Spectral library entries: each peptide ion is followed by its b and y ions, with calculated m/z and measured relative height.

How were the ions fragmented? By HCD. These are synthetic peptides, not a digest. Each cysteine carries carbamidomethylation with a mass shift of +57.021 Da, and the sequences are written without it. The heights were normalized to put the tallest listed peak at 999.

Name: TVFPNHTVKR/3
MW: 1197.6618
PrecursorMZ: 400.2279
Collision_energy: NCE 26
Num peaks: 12
175.119 60 y1+
201.123 150 b2+
320.698 20 y5++
377.720 80 y6++
402.282 20 y3+
426.246 420 y7++
499.780 999 y8++
503.330 50 y4+
549.314 50 y9++
640.389 50 y5+
754.432 60 y6+
851.485 20 y7+

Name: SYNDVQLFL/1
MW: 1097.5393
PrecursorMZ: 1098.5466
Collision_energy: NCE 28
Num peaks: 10
251.103 210 b2+
279.170 200 y2+
365.146 140 b3+
392.254 40 y3+
480.173 999 b4+
520.313 240 y4+
579.241 579 b5+
707.299 490 b6+
820.384 689 b7+
967.452 230 b8+

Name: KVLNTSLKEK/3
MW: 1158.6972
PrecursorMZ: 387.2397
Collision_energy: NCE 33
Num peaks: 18
147.113 346 y1+
228.171 192 b2+
276.155 653 y2+
302.687 77 y5++
341.255 231 b3+
353.211 115 y6++
404.250 999 y3+
410.232 115 y7++
455.298 115 b4+
466.774 192 y8++
516.308 77 y9++
517.334 807 y4+
556.345 115 b5+
604.366 845 y5+
643.377 77 b6+
705.414 538 y6+
819.457 768 y7+
932.541 192 y8+

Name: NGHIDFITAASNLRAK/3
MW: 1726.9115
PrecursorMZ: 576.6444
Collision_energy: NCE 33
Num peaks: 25
147.113 879 y1+
218.150 100 y2+
301.193 60 y5++
309.131 220 b3+
344.709 200 y6++
374.251 160 y3+
380.227 200 y7++
415.746 260 y8++
422.215 140 b4+
449.725 160 b8++
466.270 250 y9++
487.335 230 y4+
522.812 80 y10++
537.242 220 b5+
601.378 320 y5+
653.859 170 y12++
684.310 969 b6+
688.410 949 y6+
710.401 170 y13++
755.892 100 b14++
759.447 999 y7+
797.394 400 b7+
830.484 659 y8+
898.442 210 b8+
931.532 739 y9+

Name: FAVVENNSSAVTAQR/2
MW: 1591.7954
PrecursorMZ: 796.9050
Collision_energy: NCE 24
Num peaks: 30
175.119 120 y1+
219.113 589 b2+
303.178 160 y2+
318.181 939 b3+
374.215 300 y3+
417.250 280 b4+
475.262 809 y4+
524.263 20 y10++
546.292 180 b5+
574.331 270 y5+
588.784 60 y11++
638.318 270 y12++
645.368 210 y6+
660.335 70 b6+
687.852 220 y13++
723.371 20 y14++
732.400 330 y7+
774.378 90 b7+
819.432 430 y8+
861.410 60 b8+
933.475 340 y9+
948.442 30 b9+
1019.479 60 b10+
1047.518 729 y10+
1118.548 100 b11+
1176.560 999 y11+
1219.595 30 b12+
1275.629 500 y12+
1290.632 20 b13+
1374.697 60 y13+

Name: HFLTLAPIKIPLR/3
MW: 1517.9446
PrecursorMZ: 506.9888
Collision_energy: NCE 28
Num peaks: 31
175.119 120 y1+
249.674 20 y4++
285.135 420 b2+
288.203 10 y2+
313.721 140 y5++
342.197 90 b6++
370.263 10 y6++
385.256 579 y3+
390.724 100 b7++
398.219 60 b3+
418.789 999 y7++
454.308 170 y8++
498.340 629 y4+
499.266 130 b4+
510.850 60 y9++
561.374 180 y10++
567.855 120 b10++
612.350 310 b5+
616.382 20 b11++
617.916 729 y11++
626.435 749 y5+
672.924 20 b12++
683.388 899 b6+
691.450 529 y12++
739.519 200 y6+
780.440 30 b7+
836.572 500 y7+
893.524 180 b8+
907.609 50 y8+
1020.693 20 y9+
1121.740 20 y10+

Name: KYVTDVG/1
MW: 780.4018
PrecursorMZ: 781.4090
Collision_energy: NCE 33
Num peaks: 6
292.166 320 b2+
391.182 150 y4+
391.234 979 b3+
492.282 270 b4+
607.309 999 b5+
706.377 559 b6+

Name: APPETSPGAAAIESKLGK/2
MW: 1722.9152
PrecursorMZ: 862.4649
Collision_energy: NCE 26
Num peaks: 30
169.097 300 b2+
204.134 50 y2+
266.150 30 b3+
317.218 70 y3+
395.193 100 b4+
445.313 10 y4+
496.240 130 b5+
532.345 80 y5+
571.332 20 y12++
583.272 270 b6+
661.388 80 y6+
680.325 10 b7+
760.901 50 b16++
774.472 40 y7+
778.420 490 y16++
789.412 30 b17++
808.384 40 b9+
826.946 999 y17++
879.421 40 b10+
916.546 60 y9+
950.458 30 b11+
1044.605 40 y11+
1063.542 40 b12+
1141.658 539 y12+
1192.584 40 b13+
1228.690 190 y13+
1329.737 110 y14+
1407.711 30 b15+
1458.780 30 y15+
1555.833 360 y16+

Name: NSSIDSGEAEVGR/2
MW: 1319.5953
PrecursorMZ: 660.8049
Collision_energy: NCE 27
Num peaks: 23
175.119 20 y1+
202.082 470 b2+
232.140 140 y2+
289.114 130 b3+
331.209 100 y3+
402.198 40 b4+
460.251 70 y4+
516.751 20 y10++
517.225 60 b5+
531.289 180 y5+
560.267 40 y11++
603.784 30 y12++
604.257 30 b6+
660.331 170 y6+
717.353 290 y7+
790.321 20 b8+
804.385 390 y8+
919.412 999 y9+
990.401 10 b10+
1032.496 320 y10+
1089.469 10 b11+
1119.528 320 y11+
1206.560 10 y12+

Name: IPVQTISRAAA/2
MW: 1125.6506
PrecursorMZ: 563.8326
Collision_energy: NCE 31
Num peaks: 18
161.092 20 y2+
211.144 220 b2+
310.213 80 b3+
388.230 30 y4+
409.230 40 y8++
438.271 60 b4+
448.272 40 b8++
458.764 30 y9++
475.262 160 y5+
483.790 70 b9++
507.291 999 y10++
519.309 160 b10++
539.319 40 b5+
588.346 150 y6+
689.394 400 y7+
817.453 559 y8+
916.521 340 y9+
1013.574 180 y10+